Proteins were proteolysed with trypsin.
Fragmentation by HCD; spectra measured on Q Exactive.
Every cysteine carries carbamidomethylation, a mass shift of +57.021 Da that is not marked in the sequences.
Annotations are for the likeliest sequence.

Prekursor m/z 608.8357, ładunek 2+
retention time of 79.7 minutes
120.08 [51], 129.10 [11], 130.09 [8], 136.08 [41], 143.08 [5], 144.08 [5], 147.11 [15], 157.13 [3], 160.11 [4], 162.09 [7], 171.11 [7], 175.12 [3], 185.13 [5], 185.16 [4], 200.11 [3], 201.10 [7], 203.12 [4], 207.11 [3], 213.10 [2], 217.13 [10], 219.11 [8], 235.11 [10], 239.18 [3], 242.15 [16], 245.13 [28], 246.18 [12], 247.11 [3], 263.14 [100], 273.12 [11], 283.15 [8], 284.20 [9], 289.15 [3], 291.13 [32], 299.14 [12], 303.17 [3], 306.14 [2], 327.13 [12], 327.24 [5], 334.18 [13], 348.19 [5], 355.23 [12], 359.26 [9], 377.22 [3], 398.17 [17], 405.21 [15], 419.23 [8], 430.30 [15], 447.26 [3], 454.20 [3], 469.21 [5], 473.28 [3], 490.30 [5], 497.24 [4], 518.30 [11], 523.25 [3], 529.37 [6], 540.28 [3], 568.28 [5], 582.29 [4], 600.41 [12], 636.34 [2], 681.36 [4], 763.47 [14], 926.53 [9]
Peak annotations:
147.11 → y_1
246.18 → y_2
359.26 → y_3
430.30 → y_4
529.37 → y_5
600.41 → y_6
763.47 → y_7
926.53 → y_8
291.13 → b_2
454.20 → b_3
129.10 → y_1-H2O
130.09 → y_1-NH3
273.12 → b_2-H2O
263.14 → a_2
157.13 → int(AL-CO)
171.11 → int(AV)
185.13 → int(AL)
207.11 → int(YA-CO)
235.11 → int(YA)
242.15 → int(AVA)
284.20 → int(VAL)
299.14 → int(YY-CO)
327.13 → int(YY)
334.18 → int(YAV)
355.23 → int(AVAL)
398.17 → int(YYA)
405.21 → int(YAVA)
497.24 → int(YYAV)
120.08 → immonium F
136.08 → immonium Y
Leading candidate: (ac)-TFYYAVALVK
Estimated probability: 0.85
Lower-ranked matches: something unlisted (0.15)
Elemental formula: C61H89N11O15
Intensity explained: 73%
Bond coverage: 8 of 9
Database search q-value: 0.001
Observed mass: 1215.657 Da
Stretches of unproven order: T1-F2